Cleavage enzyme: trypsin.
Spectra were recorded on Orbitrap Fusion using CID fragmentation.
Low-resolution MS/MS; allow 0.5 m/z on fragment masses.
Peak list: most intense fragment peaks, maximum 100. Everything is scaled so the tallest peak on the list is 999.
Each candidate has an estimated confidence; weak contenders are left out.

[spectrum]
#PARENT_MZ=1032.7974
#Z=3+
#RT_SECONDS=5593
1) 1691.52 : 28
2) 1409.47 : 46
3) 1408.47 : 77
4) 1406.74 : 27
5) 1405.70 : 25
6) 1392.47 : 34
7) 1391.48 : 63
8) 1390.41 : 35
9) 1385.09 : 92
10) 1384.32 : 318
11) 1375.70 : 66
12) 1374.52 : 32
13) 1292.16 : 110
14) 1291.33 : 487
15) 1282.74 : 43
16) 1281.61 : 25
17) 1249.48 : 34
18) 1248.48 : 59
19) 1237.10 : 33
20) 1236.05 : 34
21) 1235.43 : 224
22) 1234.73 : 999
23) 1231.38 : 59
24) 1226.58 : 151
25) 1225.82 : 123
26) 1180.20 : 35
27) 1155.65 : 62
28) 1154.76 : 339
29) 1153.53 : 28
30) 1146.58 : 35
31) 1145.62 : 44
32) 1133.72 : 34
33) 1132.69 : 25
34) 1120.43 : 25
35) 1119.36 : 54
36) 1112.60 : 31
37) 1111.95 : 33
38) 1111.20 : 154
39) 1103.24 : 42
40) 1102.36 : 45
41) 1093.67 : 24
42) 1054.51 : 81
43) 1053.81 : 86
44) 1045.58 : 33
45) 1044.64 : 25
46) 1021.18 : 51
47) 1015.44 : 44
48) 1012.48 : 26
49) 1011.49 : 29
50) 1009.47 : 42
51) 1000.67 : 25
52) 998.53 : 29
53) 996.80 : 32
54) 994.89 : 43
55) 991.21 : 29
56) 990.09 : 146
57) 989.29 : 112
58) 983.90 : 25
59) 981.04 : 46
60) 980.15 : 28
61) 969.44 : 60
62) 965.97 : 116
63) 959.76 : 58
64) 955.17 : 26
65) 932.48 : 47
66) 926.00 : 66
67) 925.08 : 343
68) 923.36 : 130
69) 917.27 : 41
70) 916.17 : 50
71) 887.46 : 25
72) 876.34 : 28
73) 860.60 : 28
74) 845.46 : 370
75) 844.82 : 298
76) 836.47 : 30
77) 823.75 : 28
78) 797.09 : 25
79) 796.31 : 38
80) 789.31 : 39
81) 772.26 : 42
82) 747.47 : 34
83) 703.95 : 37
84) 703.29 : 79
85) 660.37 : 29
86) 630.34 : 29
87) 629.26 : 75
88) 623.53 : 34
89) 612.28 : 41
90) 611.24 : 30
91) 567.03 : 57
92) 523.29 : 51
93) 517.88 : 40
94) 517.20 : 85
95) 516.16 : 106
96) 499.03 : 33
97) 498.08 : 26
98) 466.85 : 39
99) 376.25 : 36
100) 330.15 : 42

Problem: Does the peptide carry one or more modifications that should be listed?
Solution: The answer is yes: carbamidomethylation on C6, carbamidomethylation on C11, carbamidomethylation on C15 and a TMT 6/10/11-plex tag on K24.

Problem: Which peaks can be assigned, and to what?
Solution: y1 376.25 | y2 523.29 | y3 660.37 | y4 747.47 | y6 932.48 | y8 1132.69 | y10 1405.70 | y13(2+) 844.82 | y14(2+) 925.08 | y16(2+) 1053.81 | y17(2+) 1111.20 | y18(2+) 1154.76 | y19(2+) 1234.73 | y20(2+) 1291.33 | y21(2+) 1384.32 | y21(3+) 923.36 | y22(3+) 965.97 | b3 330.15 | b4 516.16 | b5 629.26 | b6 789.31 | b7 876.34 | b9 1119.36 | b10 1248.48 | b11 1408.47 | b14 1691.52 | b6-17 772.26 | b10-17 1231.38 | b11-17 1391.48 | y19-18(2+) or y19-17(2+) 1225.82 | b5 13C 630.34 | b9 13C 1120.43 | b10 13C 1249.48 | b11-17 13C 1392.47 | y10 13C 1406.74 | b11 13C 1409.47

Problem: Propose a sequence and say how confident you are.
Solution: NSQWIC[Carbamidomethyl]SNEEC[Carbamidomethyl]PGEC[Carbamidomethyl]LVTGQSHFK[TMT6plex]
Reliability: secure

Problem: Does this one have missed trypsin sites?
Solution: Missed cleavages: none.